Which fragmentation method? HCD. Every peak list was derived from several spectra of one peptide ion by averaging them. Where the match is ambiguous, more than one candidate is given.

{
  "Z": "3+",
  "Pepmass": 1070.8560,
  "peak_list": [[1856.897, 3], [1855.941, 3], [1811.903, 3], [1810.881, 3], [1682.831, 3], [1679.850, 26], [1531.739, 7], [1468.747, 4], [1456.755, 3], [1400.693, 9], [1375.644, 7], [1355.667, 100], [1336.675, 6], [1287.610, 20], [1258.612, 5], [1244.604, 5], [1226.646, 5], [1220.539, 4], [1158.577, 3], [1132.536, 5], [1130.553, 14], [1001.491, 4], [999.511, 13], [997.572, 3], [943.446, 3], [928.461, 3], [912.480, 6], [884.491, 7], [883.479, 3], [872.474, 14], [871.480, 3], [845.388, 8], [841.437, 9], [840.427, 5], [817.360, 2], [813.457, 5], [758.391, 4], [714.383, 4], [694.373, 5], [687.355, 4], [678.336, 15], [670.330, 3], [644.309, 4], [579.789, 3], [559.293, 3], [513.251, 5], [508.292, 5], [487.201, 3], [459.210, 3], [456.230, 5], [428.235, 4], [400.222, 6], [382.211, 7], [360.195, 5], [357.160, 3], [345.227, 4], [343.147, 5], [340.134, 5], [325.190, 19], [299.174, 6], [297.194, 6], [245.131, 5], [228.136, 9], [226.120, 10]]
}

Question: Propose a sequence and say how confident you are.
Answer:
1. [Carbamyl]-IAATMENAQKGEIMPNIPQMSAFWYAVR | firm

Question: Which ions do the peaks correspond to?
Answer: y3 at 345.23, y4 at 508.29, y5 at 694.37, y6 at 841.44, y7 at 912.48, y8 at 999.51, y9 at 1130.55, y10 at 1258.61, y11 at 1355.67, y11(2+) at 678.34, y12 at 1468.75, y14 at 1679.85, y14(2+) at 840.43, y15 at 1810.88, b2 at 228.14, b3 at 299.17, b4 at 400.22, b8 at 845.39, b11 at 1158.58, b11(2+) at 579.79, b12 at 1287.61, b12(2+) at 644.31, b13 at 1400.69, b14 at 1531.74, b17(2+) at 928.46, b4-H2O at 382.21, b5-H2O at 513.25, internal PQ at 226.12, internal IM at 245.13, internal PNI at 325.19, internal MPN at 343.15, internal PQM at 357.16, internal IMPN at 456.23, y15 isotope at 1811.90

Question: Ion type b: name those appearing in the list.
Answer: b2, b3, b4, b8, b11, b12, b13, b14 and b17.

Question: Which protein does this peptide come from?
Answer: Maltose/maltodextrin-binding periplasmic protein (malE, P0AEX9), residues 343 to 370.